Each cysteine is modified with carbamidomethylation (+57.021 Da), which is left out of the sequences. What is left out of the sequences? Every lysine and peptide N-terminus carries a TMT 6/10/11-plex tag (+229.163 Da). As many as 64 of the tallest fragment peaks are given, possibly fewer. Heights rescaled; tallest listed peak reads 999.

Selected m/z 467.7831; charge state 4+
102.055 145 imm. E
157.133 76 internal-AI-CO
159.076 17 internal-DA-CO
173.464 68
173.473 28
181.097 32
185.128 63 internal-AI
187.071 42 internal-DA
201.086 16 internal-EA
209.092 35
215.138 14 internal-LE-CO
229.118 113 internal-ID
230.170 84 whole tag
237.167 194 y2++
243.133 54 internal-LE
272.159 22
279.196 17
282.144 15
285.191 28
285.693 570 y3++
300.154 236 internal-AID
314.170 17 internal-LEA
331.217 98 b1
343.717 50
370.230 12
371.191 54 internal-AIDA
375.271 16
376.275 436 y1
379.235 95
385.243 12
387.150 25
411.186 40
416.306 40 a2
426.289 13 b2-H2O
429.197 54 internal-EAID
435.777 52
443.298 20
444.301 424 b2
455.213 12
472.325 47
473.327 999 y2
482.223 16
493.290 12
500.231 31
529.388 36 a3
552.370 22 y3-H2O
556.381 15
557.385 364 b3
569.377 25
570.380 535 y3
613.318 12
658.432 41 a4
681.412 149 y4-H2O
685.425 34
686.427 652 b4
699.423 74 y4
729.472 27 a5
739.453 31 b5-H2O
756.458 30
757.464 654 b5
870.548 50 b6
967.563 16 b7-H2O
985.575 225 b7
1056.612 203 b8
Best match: TLLEAIDAIEPPK (0.99)
Formula: C80[13C]8H148N16[15N]2O25 | Theoretical neutral mass: 1867.1072 Da | Error: -2.1 ppm | Intensity explained: 90% | Cleavages seen: 12 of 12 | Species: Chaetomium thermophilum | Precursor neutral mass: 1867.103 Da

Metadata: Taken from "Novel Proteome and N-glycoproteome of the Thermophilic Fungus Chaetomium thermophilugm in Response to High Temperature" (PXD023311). Taxon: Thermochaetoides thermophila. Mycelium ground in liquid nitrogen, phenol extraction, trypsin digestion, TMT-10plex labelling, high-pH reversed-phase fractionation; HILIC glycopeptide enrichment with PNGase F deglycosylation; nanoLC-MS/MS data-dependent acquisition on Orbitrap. Experimental condition: strain: CGMCC 3.17990; material: mycelium; medium: CCM medium; time: 3 days growth; temperature: 30, 50 and 55 °C mixed in one TMT set; fraction: 2. Protease: trypsin. Mass spectrometer Q Exactive Plus, fragmentation HCD.